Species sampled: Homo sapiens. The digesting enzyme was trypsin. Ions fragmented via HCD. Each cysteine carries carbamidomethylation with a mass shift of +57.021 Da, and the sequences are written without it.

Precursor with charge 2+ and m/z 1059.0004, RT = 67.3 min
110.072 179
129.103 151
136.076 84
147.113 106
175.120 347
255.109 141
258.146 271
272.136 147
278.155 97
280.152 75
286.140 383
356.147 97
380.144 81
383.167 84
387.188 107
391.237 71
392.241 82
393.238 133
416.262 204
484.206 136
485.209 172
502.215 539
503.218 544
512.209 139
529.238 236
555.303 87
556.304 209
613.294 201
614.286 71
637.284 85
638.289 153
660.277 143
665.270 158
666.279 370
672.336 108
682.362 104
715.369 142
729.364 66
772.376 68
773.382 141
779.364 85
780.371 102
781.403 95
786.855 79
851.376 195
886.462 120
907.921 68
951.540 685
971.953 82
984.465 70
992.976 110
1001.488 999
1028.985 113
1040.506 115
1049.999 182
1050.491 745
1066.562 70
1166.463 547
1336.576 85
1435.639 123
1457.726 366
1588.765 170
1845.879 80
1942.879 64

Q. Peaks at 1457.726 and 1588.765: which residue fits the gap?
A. Here the gap is 131.039, a match for methionine (M) with its residue mass of 131.040.

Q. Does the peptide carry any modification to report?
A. None to report.

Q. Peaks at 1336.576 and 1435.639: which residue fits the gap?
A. The observed gap, 99.063, agrees with the residue mass of valine (V), 99.068.

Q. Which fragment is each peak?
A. {"Imm-H": 110.072, "Imm-Y": 136.076, "y1": 175.120, "b2-NH3": 255.109, "b2": 272.136, "int. DAV": 286.140, "b3-NH3": 383.167, "y3": 416.262, "b4-NH3": 512.209, "b4": 529.238, "b5": 660.277, "y11-NH3^2+": 672.336, "y5": 682.362, "y12^2+": 729.364, "b13^2+": 786.855, "b14^2+": 851.376, "b15^2+": 907.921, "y8": 951.540, "b16^2+": 971.953, "y16-NH3^2+": 992.976, "y16^2+": 1001.488, "precursor-H2O^2+": 1049.999, "precursor-NH3^2+": 1050.491, "y9": 1066.562, "b9": 1166.463, "b11": 1336.576, "b12": 1435.639, "y12": 1457.726, "y13": 1588.765, "y15": 1845.879, "b16": 1942.879}

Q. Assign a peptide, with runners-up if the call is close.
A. DRQEMPYMDAVVHEIQR (prob. 0.99)

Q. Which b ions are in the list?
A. b2, b4, b5, b9, b11, b12, b13, b14, b15 and b16.